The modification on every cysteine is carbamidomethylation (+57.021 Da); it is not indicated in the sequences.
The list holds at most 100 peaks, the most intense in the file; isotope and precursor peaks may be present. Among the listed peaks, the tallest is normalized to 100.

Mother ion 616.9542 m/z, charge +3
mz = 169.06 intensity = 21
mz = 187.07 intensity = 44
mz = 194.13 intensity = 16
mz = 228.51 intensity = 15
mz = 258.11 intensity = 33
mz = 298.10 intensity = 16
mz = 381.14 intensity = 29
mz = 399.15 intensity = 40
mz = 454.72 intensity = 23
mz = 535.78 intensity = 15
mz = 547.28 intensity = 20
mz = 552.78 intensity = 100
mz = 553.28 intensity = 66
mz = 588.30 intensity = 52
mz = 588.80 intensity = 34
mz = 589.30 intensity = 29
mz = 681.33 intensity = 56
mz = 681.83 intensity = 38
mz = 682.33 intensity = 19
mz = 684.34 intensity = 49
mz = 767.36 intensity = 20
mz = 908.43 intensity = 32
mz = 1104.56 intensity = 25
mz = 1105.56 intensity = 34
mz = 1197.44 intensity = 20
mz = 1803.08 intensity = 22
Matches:
1) EGETAGEAPVSHHAATER: 90%
Molecular formula: C75H117N25O30; Monoisotopic mass: 1847.8398 Da; Precursor mass error: +0.5 ppm; Intensity explained: 80%; Bond coverage: 7 of 17; Precursor neutral mass: 1847.841 Da; Termini: one end was not made by the enzyme
Interpreted peaks: b2-H2O = 169.06 | b2 = 187.07 | int. AGE = 258.11 | b3-H2O = 298.10 | b4-H2O = 399.15 | y8 2+ = 454.72 | y5 = 547.28 | y10 2+ = 552.78 | y10 2+ 13C = 553.28 | y11 2+ = 588.30 | y11 2+ 13C = 588.80 | y11 2+ 13C2 = 589.30 | y13 2+ = 681.33 | y13 2+ 13C = 681.83 | y13 2+ 13C2 = 682.33 | y6 = 684.34 | y8 = 908.43 | y10 = 1104.56

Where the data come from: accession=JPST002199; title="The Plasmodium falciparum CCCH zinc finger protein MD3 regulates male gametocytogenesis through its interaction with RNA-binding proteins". Conditions of this sample: organism: Plasmodium falciparum. Protein digestion was performed with trypsin. For these spectra the fragmentation method was HCD.